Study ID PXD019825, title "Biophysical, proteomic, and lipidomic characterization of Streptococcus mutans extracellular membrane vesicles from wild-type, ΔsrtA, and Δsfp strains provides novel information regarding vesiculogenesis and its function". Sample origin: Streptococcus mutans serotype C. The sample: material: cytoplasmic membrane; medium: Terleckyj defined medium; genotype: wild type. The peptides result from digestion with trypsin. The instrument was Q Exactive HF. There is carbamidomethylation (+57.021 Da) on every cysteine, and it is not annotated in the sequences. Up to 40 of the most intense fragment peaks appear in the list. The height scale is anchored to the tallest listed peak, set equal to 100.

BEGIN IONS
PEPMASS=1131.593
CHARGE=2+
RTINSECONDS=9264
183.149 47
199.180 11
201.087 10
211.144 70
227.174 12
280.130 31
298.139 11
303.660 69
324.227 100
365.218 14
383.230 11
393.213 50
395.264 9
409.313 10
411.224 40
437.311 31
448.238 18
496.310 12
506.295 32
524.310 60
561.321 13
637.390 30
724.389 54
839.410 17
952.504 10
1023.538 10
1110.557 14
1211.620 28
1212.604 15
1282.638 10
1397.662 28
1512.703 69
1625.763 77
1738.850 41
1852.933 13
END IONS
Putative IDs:
#1 EAPLLILDDATSALDYLTEAK [firm, 99%]
Formula: C101H164N22O36 | Monoisotopic mass: 2261.1679 Da | Intensity explained: 89% | Cleavages seen: 16 of 20 | From protein: ABC transporter ATP-binding protein (IGS65_002850, A0AAX1K4I5) | Position in protein: 488-508 | Taxon: Streptococcus mutans | Observed mass: 2261.171 Da
Fragment ions: 183.149: int(PL-CO), 199.180: int(LL-CO), 201.087: b(2), 211.144: int(PL), 227.174: int(LL), 280.130: b(3)-H2O, 298.139: b(3), 324.227: int(PLL), 383.230: a(4), 393.213: b(4)-H2O, 395.264: int(APLL), 411.224: b(4), 437.311: int(PLLI), 448.238: y(4), 496.310: a(5), 506.295: b(5)-H2O, 524.310: b(5), 561.321: y(5), 637.390: b(6), 724.389: y(6), 839.410: y(7), 952.504: y(8), 1023.538: y(9), 1110.557: y(10), 1211.620: y(11), 1282.638: y(12), 1397.662: y(13), 1512.703: y(14), 1625.763: y(15), 1738.850: y(16)